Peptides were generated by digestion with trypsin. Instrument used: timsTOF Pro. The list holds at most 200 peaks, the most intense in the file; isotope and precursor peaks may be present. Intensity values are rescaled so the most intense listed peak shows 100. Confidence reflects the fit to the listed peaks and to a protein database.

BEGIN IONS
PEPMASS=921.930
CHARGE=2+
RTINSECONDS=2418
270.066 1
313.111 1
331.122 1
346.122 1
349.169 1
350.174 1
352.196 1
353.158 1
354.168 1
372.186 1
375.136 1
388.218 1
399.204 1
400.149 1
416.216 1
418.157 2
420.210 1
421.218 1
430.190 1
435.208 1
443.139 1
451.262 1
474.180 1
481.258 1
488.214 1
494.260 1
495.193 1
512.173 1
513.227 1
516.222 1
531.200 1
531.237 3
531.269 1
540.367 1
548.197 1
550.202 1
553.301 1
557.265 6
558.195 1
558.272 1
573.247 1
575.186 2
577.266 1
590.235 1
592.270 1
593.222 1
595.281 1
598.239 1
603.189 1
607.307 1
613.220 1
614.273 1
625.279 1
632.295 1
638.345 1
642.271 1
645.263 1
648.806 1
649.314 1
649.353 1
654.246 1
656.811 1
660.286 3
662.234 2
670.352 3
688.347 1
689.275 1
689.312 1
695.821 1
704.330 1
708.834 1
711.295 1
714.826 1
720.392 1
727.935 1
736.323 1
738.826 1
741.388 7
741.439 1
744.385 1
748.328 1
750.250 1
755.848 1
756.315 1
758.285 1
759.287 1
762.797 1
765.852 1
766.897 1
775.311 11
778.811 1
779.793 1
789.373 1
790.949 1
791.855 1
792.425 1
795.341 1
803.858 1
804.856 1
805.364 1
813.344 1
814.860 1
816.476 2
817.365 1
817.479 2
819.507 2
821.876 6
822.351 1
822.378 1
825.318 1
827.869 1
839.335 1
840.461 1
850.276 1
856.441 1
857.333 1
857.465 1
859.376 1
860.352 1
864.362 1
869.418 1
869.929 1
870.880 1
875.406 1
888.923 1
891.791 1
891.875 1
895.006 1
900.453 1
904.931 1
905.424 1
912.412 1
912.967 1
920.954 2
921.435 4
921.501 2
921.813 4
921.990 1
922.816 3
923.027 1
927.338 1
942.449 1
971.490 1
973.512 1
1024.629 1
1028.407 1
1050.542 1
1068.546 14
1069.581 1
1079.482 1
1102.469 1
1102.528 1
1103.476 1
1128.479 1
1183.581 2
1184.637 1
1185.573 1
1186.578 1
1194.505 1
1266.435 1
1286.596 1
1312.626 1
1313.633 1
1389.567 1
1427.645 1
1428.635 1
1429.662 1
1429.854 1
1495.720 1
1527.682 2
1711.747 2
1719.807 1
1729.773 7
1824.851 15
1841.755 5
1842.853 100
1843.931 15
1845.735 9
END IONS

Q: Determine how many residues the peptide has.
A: Its length is 17 residues.

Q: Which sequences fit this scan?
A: ISNTDEDPMVAIHADSK
P(correct): 0.99

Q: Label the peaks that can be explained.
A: 1842.853 precursor, 1068.546 y10, 775.311 b7, 741.388 y7, 1729.773 y16, 557.265 y5, 821.876 y15^2, 531.237 b5, 670.352 y6, 660.286 b6, 1183.581 y11, 418.157 int. SNTD, 1711.747 y16-H2O, 513.227 b5-H2O, 649.353 int. PMVAIH, 822.378 y15^2 M+1, 642.271 b6-H2O, 388.218 a4, 416.216 b4, 840.461 y8, 1103.476 b10 M+1, 349.169 y3, 420.210 y4, 805.364 b15^2, 1102.469 b10, 758.285 b7-NH3, 1286.596 b12, 399.204 int. PMVA, 971.490 y9, 1312.626 y12, 759.287 b7-NH3 M+1, 1427.645 y13, 656.811 y12^2, 346.122 int. TDE, 331.122 int. NTD, 755.848 y14-H2O^2, 1050.542 y10-H2O, 558.272 y5 M+1, 350.174 y3 M+1